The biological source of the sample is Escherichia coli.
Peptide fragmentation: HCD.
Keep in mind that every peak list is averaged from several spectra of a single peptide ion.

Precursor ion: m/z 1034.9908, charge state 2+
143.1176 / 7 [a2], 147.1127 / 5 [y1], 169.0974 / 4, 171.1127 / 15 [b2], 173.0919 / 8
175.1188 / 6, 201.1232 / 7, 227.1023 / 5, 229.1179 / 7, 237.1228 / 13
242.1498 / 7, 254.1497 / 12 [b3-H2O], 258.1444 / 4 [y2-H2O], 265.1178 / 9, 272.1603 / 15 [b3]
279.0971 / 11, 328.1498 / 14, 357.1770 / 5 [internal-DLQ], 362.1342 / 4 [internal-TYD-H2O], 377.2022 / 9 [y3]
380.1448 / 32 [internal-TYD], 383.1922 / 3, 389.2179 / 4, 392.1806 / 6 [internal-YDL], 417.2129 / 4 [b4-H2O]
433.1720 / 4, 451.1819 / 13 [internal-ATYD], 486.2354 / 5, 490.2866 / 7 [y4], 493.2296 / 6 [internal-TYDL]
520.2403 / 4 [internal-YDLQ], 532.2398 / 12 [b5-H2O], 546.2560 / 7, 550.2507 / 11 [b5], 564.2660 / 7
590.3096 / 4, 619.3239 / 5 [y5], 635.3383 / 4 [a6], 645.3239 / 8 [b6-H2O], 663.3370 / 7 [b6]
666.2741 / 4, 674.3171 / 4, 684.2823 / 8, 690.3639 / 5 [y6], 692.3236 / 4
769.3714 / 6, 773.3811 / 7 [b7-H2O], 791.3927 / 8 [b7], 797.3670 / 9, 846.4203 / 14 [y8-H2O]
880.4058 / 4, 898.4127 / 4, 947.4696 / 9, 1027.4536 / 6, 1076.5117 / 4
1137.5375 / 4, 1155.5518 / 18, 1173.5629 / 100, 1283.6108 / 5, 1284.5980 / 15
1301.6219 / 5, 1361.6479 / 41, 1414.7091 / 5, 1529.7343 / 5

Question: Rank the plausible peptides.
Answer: VATYDLQPEM(+57.02)SSAELTEK (very likely) / VATYDLQPE(+57.02)MSSAELTEK (long shot)

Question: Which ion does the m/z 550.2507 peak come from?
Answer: Assignment for m/z 550.2507: b5, i.e. the first 5 residues (VATYD), charge 1+.

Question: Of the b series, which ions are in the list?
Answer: b2, b3, b5, b6 and b7.

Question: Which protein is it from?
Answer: 2,3-bisphosphoglycerate-independent phosphoglycerate mutase (gpmI, P37689), residues 365 to 382.

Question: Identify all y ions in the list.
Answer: y1, y3, y4, y5 and y6.